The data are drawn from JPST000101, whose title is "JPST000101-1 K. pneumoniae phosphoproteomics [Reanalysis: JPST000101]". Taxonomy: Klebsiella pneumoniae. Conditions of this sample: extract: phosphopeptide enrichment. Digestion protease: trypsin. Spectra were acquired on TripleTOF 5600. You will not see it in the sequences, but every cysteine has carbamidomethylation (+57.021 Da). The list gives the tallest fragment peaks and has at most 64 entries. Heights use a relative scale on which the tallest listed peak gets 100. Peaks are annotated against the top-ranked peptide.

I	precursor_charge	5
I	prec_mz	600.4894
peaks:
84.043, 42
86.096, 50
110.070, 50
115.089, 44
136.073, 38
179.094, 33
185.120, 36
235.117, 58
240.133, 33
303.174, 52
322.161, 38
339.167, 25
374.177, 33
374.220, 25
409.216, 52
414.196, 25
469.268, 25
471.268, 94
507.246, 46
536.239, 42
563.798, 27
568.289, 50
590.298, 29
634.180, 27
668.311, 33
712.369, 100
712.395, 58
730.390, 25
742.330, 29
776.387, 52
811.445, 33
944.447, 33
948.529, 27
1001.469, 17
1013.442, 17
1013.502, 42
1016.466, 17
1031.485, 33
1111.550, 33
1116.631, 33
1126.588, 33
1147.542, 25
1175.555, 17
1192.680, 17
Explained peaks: 303.174: y(3) +AGR, 374.220: y(4) +A, 471.268: y(5) +P, 776.387: y(8) +SM[Oxidation]A, 409.216: b(4), 944.447: b(9), 1031.485: b(10) +S, 712.369: y(8)-CH4SO, 507.246: b(10)-H2O++, 240.133: internal-APA, 84.043: immonium E-H2O, 86.096: immonium L/I, 110.070: immonium H
Assignment: ALSHPHSVDSLPTSANQEDHVSM[Oxidation]APAAGR
Conf.: 0.90
Mods: oxidation on M23 | Molecular formula: C124H196N40O45S | Theoretical neutral mass: 2997.3999 Da | Matched intensity: 40% | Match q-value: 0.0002 | From protein: Histidine ammonia-lyase (hutH, A6T6L1) | Protein positions: 399-427 | Order taken from the database: A1-H4, P5-D9, L11-V21, S22-A24, A27-R29